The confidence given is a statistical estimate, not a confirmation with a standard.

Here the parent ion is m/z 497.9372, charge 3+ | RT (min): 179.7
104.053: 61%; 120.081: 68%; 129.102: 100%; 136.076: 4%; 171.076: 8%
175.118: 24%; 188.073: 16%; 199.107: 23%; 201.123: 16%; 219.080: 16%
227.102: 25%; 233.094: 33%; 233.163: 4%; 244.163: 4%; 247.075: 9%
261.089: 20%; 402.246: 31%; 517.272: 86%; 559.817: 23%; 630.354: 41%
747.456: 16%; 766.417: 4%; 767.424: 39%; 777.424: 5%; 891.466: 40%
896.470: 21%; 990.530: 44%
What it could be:
- MEIKVNFLDNLR (99%)
Modifications: none; Molecular formula: C66H110N18O19S; Calculated monoisotopic mass: 1490.7915 Da; Mass error: -1.2 ppm; Share of listed intensity explained: 61%; Protein: Cofactor of beta-methylthiolation of ribosomal protein S12 (ycaO, Q88GU7); Position in protein: 1-12; Protein's organism: Pseudomonas putida; Neutral mass: 1490.790 Da; Stretches of unproven order: M1-E2, N10-L11
Fragment annotation:
| m/z | ion |
|---|---|
| 104.053 | immonium M |
| 120.081 | immonium F |
| 175.118 | y1 |
| 233.094 | a2 |
| 261.089 | b2 |
| 402.246 | y3 |
| 517.272 | y4 |
| 559.817 | y9^2 |
| 630.354 | y5 |
| 777.424 | y6 |
| 891.466 | y7 |
| 990.530 | y8 |

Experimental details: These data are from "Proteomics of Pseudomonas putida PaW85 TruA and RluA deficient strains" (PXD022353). This sample is of Pseudomonas putida KT2440 origin. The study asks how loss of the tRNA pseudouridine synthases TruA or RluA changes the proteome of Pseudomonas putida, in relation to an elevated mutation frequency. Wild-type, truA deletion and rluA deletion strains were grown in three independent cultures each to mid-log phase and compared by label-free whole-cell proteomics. The sample: strain: PaW85 (KT2440 isogenic); material: whole cells; genotype: wild type; medium: M9 glucose + casamino acids; time: mid-log phase. Digestion of the proteins employed trypsin. Run on LTQ Orbitrap XL.